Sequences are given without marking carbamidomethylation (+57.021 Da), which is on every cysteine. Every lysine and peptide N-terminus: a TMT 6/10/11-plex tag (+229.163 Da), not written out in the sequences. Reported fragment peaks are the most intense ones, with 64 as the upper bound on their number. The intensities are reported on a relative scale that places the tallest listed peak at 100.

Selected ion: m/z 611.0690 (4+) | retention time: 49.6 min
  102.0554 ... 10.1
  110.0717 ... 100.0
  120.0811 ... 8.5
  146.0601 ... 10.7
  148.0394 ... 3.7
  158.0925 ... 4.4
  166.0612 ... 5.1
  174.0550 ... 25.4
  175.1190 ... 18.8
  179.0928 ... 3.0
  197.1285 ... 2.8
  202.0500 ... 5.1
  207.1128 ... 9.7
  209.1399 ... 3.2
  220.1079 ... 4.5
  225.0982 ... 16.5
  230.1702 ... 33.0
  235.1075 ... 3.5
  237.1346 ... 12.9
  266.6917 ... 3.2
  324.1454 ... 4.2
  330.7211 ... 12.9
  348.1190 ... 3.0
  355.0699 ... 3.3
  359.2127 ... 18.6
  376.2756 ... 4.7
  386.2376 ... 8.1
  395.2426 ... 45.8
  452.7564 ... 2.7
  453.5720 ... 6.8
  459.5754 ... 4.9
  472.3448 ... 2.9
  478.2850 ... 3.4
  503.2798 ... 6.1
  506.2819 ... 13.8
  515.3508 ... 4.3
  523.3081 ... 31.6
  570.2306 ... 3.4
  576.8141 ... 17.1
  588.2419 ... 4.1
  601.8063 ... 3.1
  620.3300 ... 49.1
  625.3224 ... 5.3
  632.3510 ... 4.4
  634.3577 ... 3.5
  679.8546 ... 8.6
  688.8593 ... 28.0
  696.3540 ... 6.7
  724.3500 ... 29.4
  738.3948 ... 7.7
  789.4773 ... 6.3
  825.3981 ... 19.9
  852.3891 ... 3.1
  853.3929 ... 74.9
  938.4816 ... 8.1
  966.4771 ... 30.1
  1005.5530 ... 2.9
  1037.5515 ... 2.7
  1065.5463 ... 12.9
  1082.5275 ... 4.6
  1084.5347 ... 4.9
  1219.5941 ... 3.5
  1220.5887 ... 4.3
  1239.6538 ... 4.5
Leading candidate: EFW(+31.99)EIVHSFTDEQKR - 0.90
PTMs: dioxidation on W3
Formula: C105[13C]8H167N25[15N]2O33
Theoretical neutral mass: 2440.2429 Da
Error: +1.6 ppm
Backbone bonds with an ion: 14 of 14
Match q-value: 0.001
From protein: Ubiquitin-protein ligase E3A (Ube3a, O08759)
Protein positions: 784-798
Precursor neutral mass: 2440.247 Da
Peak annotations: 110.0717 Imm-H, 853.3929 b4, 620.3300 y8^2+, 395.2426 y4^2+, 230.1702 cleaved tag, 966.4771 b5, 724.3500 b3, 688.8593 y9^2+, 825.3981 a4, 175.1190 y1, 359.2127 b1, 576.8141 y7^2+, 225.0982 HS internal, 506.2819 b2, 237.1346 VH internal, 330.7211 y3^2+, 1065.5463 b6, 102.0554 Imm-E, 207.1128 SF-CO internal, 679.8546 y9-H2O^2+, 120.0811 Imm-F, 386.2376 y4-H2O^2+, 938.4816 a5, 738.3948 y10^2+, 696.3540 a3, 789.4773 y4, 503.2798 y6^2+, 459.5754 y9^3+, 1239.6538 y8, 158.0925 y1-NH3, 515.3508 y2-NH3, 235.1075 SF internal, 478.2850 a2, 209.1399 VH-CO internal, 266.6917 y2^2+, 601.8063 b7^2+, 348.1190 W(+31.99)E internal, 1005.5530 y6, 1037.5515 a6, 452.7564 y5^2+

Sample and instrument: Taxon: Mus musculus. Sample details: strain: C57BL/6 background; material: tibialis anterior muscle; health: mixed: healthy and Duchenne muscular dystrophy models; multiplexed genotypes: wild type, mdx, mdx52 (3 mice each); fraction: IEF fraction 66. The protein sample was treated with trypsin for digestion. Instrument used: Q Exactive. Fragmentation used: HCD.